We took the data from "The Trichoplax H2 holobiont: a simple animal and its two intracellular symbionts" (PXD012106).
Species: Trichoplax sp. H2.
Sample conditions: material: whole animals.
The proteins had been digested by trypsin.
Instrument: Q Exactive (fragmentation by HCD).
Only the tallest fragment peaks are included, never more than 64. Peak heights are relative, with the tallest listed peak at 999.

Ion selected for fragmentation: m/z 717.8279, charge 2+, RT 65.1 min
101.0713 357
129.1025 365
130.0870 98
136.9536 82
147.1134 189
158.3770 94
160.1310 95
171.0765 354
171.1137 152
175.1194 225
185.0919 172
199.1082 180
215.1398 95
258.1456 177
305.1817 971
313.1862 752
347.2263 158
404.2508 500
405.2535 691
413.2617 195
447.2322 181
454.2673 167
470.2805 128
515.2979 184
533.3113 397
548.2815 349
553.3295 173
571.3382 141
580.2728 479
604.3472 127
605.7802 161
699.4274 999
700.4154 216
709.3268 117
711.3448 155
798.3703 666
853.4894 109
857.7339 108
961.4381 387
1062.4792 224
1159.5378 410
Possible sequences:
- TSSPTYSYTGTNR | 0.99
Mods: none
Elemental formula: C60H91N17O24
Calculated monoisotopic mass: 1433.6423 Da
Precursor error: -0.7 ppm
Share of listed intensity explained: 29%
Cleavages seen: 8 of 12
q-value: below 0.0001
Assignments: b2-18 (171.0765), y1 (175.1194), y4 (447.2322), y5 (548.2815), y10^2 (580.2728), y6 (711.3448), y7 (798.3703), y8 (961.4381), y9 (1062.4792), y10 (1159.5378)